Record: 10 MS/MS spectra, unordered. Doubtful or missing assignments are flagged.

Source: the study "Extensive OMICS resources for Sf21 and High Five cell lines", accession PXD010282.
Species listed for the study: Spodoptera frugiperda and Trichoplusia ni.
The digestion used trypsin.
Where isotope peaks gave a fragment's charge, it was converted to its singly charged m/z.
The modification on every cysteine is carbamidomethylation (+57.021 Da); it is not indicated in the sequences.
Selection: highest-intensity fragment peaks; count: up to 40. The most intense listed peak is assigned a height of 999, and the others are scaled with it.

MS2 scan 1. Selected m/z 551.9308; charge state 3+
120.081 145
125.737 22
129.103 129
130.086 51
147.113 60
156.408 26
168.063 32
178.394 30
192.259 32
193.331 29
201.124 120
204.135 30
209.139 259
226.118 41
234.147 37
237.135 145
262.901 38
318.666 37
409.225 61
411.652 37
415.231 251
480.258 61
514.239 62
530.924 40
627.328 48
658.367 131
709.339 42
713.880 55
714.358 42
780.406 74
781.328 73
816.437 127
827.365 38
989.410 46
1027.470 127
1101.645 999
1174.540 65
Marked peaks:
120.081 F immonium
129.103 y1-H2O+
130.086 y1-NH3+
147.113 y1+
204.135 y2+
209.139 a2+
237.135 b2+
415.231 y4+
480.258 b5+
514.239 y9++
627.328 b6+
709.339 y13++
714.358 b7+
780.406 y7+
989.410 b9+
1027.470 y9+
1174.540 y10+
Rank 1: HVGSVFSCDLHPNGK [0.99]

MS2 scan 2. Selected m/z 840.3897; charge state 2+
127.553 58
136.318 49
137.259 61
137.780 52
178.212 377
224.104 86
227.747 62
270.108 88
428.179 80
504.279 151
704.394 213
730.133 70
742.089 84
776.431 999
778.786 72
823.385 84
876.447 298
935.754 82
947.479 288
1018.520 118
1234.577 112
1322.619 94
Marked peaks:
270.108 b3-H2O+
428.179 b5-H2O+
504.279 y5+
704.394 y7+
876.447 y9+
947.479 y10+
1018.520 y11+
1234.577 y13+
Rank 1: ESAASSEAAGDSLSNVGK [0.90]

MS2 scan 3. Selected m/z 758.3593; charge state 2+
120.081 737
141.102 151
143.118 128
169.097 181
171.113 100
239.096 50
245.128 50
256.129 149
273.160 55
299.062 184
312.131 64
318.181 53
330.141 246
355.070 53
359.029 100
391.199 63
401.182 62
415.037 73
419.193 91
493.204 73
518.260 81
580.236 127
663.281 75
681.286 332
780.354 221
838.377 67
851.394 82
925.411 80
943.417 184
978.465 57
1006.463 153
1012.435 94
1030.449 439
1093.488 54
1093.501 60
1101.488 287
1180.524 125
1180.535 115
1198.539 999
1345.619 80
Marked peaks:
120.081 F immonium
141.102 PA-CO internal
143.118 a2+
169.097 PA internal
171.113 b2+
245.128 FP internal
256.129 PAS internal
312.131 y3-H2O+
318.181 b3+
330.141 y3+
419.193 PASY internal
493.204 y4+
518.260 PASYV internal
580.236 y5+
681.286 y6+
780.354 y7+
925.411 y8-H2O+
943.417 y8+
1012.435 y9-H2O+
1030.449 y9+
1101.488 y10+
1180.524 y11-H2O+
1198.539 y11+
1345.619 y12+
Rank 1: GLFPASYVTSYHSS [0.99]

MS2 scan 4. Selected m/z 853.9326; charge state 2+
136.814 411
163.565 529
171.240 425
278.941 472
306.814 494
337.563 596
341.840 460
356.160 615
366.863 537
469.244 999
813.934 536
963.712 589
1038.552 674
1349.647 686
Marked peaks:
356.160 b3+
469.244 b4+
1038.552 y10+
Rank 1: (-17.03)-QFPLAEATYAAMLAAR [0.60]

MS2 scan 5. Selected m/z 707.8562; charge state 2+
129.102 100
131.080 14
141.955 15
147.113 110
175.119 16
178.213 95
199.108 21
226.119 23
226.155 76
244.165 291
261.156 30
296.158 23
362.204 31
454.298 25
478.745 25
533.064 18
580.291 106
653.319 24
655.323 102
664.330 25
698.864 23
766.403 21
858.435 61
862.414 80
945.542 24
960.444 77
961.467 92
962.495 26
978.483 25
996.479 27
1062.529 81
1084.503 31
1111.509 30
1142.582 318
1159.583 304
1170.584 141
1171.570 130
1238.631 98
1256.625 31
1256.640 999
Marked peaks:
129.102 y1-H2O+
131.080 a2+
147.113 y1+
199.108 PT internal
261.156 y2+
296.158 PPT internal
362.204 y3+
580.291 y10++
664.330 b7-H2O+
698.864 parent-H2O++
862.414 y7+
961.467 y8+
1062.529 y9+
1159.583 y10+
1238.631 y11-H2O+
1256.640 y11+
Rank 1: ASPPTVEELETNK [0.99]

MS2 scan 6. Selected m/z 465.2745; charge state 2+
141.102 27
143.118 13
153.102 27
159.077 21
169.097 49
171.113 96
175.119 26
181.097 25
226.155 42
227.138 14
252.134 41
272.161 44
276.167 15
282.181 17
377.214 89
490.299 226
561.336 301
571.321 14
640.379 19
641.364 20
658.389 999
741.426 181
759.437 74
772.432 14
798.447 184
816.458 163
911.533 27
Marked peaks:
141.102 PA-CO internal
143.118 a2+
153.102 b2-H2O+
159.077 GT internal
169.097 PA internal
171.113 b2+
175.119 y1+
272.161 b3+
276.167 y2+
282.181 PAL internal
377.214 y3+
490.299 y4+
561.336 y5+
640.379 y6-H2O+
641.364 y6-NH3+
658.389 y6+
741.426 y7-H2O+
759.437 y7+
798.447 y8-H2O+
816.458 y8+
Rank 1: LGTPALTTR [0.99]

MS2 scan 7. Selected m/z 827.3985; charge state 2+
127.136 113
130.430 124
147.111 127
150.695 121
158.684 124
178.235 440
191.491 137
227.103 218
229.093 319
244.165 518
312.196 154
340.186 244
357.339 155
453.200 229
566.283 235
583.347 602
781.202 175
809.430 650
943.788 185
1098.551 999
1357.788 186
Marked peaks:
147.111 y1+
227.103 PE internal
229.093 b2+
244.165 y2+
340.186 PEI internal
453.200 PEPE internal
566.283 PEPEI internal
583.347 y5+
809.430 y7+
1098.551 y10+
Rank 1: NNNNVSMAPEPEIPK [0.90]

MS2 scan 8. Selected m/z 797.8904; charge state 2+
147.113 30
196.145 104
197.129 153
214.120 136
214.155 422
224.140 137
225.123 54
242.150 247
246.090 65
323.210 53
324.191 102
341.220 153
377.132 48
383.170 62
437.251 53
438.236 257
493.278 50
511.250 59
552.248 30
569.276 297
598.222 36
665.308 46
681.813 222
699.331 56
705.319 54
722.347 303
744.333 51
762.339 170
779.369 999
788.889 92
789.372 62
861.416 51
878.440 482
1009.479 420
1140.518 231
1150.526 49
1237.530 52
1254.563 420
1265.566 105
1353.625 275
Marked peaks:
147.113 y1+
214.120 VN internal
214.155 a2+
224.140 b2-H2O+
225.123 b2-NH3+
242.150 b2+
246.090 NM internal
323.210 b3-H2O+
324.191 b3-NH3+
341.220 b3+
377.132 NMM internal
383.170 GPNN internal
437.251 b4-H2O+
438.236 b4-NH3+
511.250 y4+
569.276 b5-NH3+
699.331 b6-H2O+
705.319 y6-NH3+
722.347 y6+
762.339 y7-NH3+
779.369 y7+
788.889 parent-H2O++
789.372 parent-NH3++
861.416 y8-NH3+
878.440 y8+
1009.479 y9+
1140.518 y10+
1237.530 y11-NH3+
1254.563 y11+
1353.625 y12+
Rank 1: QLVNMMVGPNNSYK [0.99]

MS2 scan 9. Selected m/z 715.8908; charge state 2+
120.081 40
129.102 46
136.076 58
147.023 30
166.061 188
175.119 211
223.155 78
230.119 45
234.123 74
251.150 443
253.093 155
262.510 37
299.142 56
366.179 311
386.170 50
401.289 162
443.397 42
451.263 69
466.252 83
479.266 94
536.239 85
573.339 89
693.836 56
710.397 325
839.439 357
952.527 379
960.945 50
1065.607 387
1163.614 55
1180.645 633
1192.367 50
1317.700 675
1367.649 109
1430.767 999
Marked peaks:
175.119 y1+
223.155 a2+
251.150 b2+
253.093 HD internal
366.179 b3+
401.289 y3+
479.266 b4+
573.339 y5+
710.397 y6+
839.439 y7+
952.527 y8+
1065.607 y9+
1163.614 y10-NH3+
1180.645 y10+
1317.700 y11+
Rank 1: LHDLLEHGDILR [0.99]

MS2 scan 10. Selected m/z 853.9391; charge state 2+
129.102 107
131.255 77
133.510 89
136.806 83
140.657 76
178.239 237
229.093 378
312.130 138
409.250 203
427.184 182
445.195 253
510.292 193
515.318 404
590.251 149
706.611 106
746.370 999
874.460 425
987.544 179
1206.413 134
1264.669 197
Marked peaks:
129.102 y1-H2O+
229.093 b2+
312.130 b3-H2O+
746.370 y7+
874.460 y8+
987.544 y9+
1264.669 y11+
Rank 1: NNTLNYIKPENTSAK [0.90]